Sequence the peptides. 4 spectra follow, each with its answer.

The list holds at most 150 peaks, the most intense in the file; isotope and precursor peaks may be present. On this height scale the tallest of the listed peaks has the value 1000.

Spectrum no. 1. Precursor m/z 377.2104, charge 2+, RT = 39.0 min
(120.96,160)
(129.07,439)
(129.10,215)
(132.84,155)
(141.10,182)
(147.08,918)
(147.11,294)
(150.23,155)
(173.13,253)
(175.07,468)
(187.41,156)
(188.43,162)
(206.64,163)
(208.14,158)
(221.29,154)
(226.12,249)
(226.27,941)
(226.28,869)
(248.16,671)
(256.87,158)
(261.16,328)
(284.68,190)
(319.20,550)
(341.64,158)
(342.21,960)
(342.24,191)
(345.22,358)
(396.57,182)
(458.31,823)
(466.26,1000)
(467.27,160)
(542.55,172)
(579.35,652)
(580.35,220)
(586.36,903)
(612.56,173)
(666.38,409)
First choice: SSLFATK [99%]
Elemental formula: C34H56N8O11 | Calculated mass: 752.4069 Da | Protein: C2 NT-type domain-containing protein (CHLRE_09g392655v5, A0A2K3DEA8) | Residues: 311-317 | Taxon: Chlamydomonas reinhardtii | Measured neutral mass: 752.406 Da | Order taken from the database: none
Fragment ions: 147.11 y1, 248.16 y2, 319.20 y3, 466.26 y4, 579.35 y5, 666.38 y6, 175.07 b2, 129.10 y1-H2O, 147.08 a2, 467.27 y4 iso1, 580.35 y5 iso1

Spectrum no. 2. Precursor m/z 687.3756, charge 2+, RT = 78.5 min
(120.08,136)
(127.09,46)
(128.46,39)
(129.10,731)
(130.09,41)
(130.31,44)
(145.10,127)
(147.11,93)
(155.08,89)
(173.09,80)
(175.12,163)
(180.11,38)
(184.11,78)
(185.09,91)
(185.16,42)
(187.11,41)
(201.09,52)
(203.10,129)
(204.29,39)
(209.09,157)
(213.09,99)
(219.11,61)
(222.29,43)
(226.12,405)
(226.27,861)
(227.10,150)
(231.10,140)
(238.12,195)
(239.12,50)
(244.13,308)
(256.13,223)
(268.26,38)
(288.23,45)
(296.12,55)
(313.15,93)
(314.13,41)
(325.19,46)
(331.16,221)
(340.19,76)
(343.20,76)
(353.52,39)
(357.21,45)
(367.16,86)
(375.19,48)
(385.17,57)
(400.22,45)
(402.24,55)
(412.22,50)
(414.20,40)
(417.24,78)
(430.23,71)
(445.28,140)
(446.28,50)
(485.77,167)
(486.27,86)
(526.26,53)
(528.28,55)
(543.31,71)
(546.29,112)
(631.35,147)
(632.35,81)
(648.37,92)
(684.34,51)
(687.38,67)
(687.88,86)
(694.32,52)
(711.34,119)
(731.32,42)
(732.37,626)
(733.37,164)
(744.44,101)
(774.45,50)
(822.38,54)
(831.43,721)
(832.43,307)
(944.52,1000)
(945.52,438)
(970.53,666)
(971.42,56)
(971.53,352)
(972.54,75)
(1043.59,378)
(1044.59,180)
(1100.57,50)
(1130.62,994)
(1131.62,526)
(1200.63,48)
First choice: DKSVLVWELER [99%]
Elemental formula: C62H100N16O19 | Calculated mass: 1372.7351 Da | Measured neutral mass: 1372.737 Da | Order taken from the database: D1-K2, L9-E10
Fragment ions: 175.12 y1, 417.24 y3, 546.29 y4, 732.37 y5, 831.43 y6, 944.52 y7, 1043.59 y8, 1130.62 y9, 244.13 b2, 331.16 b3, 430.23 b4, 543.31 b5, 400.22 y3-NH3, 528.28 y4-H2O, 226.12 b2-H2O, 227.10 b2-NH3, 313.15 b3-H2O, 314.13 b3-NH3, 412.22 b4-H2O, 187.11 int(SV), 733.37 y5 iso1, 832.43 y6 iso1, 945.52 y7 iso1, 1044.59 y8 iso1, 1131.62 y9 iso1

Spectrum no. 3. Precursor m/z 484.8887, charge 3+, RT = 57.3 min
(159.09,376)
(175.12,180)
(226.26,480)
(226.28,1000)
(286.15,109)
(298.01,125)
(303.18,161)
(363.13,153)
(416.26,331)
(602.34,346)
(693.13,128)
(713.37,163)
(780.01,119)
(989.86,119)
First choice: SM[+15.9949]QSSADQWLQR [90%]
Elemental formula: C59H93N19O22S | Calculated mass: 1451.6463 Da | Protein: Uncharacterized protein (CHLRE_11g468050v5, A0A2K3D836) | Residues: 186-197 | Taxon: Chlamydomonas reinhardtii | Measured neutral mass: 1451.644 Da | Order taken from the database: S1-Q3, S4-Q8
Fragment ions: 175.12 y1, 303.18 y2, 416.26 y3, 602.34 y4, 363.13 b3, 286.15 y2-NH3, 713.37 y5-NH3, 159.09 Imm-W

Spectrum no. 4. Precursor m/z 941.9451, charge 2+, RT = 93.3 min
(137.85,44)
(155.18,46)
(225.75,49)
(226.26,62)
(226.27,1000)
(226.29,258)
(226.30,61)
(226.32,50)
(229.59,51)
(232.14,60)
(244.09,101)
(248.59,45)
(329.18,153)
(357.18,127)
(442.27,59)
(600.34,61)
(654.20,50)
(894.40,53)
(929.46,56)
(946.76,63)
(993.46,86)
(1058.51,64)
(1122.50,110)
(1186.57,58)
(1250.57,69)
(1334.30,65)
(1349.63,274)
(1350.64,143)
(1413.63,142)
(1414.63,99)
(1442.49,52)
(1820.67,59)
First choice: ADGLIYQEVDDLM[+15.9949]TAGR [99%]
Elemental formula: C79H127N21O30S | Calculated mass: 1881.8778 Da | Protein: amidophosphoribosyltransferase (CHLRE_05g234638v5, A0A2K3DSL4) | Residues: 521-537 | Taxon: Chlamydomonas reinhardtii | Measured neutral mass: 1881.876 Da | Order taken from the database: A1-G3, D10-A15, G16-R17
Fragment ions: 232.14 y2, 894.40 y8, 993.46 y9, 1122.50 y10, 1250.57 y11, 1413.63 y12, 244.09 b3, 357.18 b4, 600.34 y6-CH4SO, 1058.51 y10-CH4SO, 1186.57 y11-CH4SO, 1349.63 y12-CH4SO, 329.18 a4, 1350.64 y12-CH4SO iso1, 1414.63 y12 iso1

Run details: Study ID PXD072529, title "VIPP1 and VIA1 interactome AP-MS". Species in the dataset: Synechocystis sp. PCC 6803 and Chlamydomonas reinhardtii. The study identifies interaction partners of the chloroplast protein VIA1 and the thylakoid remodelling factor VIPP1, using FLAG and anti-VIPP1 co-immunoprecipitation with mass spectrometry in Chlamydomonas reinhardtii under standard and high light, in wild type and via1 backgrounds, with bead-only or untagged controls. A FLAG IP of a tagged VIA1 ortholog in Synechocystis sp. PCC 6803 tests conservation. Conditions of this sample: extract: co-immunoprecipitation eluate, in-gel trypsin digest. For digestion, trypsin was used. The data were collected using HCD fragmentation.